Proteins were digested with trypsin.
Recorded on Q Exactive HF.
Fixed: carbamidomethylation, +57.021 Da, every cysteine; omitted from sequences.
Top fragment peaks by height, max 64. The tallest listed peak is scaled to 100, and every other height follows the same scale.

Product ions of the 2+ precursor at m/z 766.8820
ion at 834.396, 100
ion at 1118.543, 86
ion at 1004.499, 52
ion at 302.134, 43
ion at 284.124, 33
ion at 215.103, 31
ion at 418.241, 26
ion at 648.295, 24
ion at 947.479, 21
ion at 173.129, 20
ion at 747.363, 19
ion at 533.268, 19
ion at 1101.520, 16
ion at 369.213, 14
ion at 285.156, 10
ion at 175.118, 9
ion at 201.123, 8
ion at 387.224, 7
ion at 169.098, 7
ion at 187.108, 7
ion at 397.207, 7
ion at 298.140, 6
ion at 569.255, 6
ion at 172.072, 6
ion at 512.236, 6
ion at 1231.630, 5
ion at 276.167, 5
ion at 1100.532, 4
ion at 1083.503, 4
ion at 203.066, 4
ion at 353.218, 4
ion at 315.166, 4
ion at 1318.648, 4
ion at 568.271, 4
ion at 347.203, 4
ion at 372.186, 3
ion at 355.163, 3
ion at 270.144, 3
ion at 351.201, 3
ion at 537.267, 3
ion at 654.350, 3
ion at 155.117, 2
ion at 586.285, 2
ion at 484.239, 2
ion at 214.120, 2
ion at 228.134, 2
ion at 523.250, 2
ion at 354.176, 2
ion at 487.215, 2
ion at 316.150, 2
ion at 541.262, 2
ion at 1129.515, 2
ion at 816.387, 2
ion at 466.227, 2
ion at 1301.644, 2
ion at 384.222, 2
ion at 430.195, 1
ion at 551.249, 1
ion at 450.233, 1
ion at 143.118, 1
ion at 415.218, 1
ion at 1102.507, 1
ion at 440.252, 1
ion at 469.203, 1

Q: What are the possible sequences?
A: VDSINGLSVDDAATR
How sure: 99%

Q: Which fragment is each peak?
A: 834.40 is y(8), 1118.54 is y(11), 1004.50 is y(10), 302.13 is b(3), 284.12 is b(3)-H2O, 215.10 is b(2), 418.24 is y(4), 648.30 is y(6), 947.48 is y(9), 173.13 is int(SI-CO), 747.36 is y(7), 533.27 is y(5), 1101.52 is y(11)-NH3, 285.16 is int(ING), 175.12 is y(1), 201.12 is int(SI), 387.22 is a(4), 187.11 is a(2), 397.21 is b(4)-H2O, 298.14 is int(DSI-H2O), 569.26 is b(6)-NH3, 172.07 is int(NG), 512.24 is b(5)-NH3, 1231.63 is y(12), 276.17 is y(2), 1100.53 is y(11)-H2O, 203.07 is int(DS), 315.17 is int(SIN), 1318.65 is y(13), 568.27 is b(6)-H2O, 347.20 is y(3), 372.19 is int(SING), 586.29 is b(6), 228.13 is int(IN), 316.15 is int(DSI), 816.39 is y(8)-H2O, 1301.64 is y(13)-NH3, 430.20 is int(DSIN), 415.22 is b(4)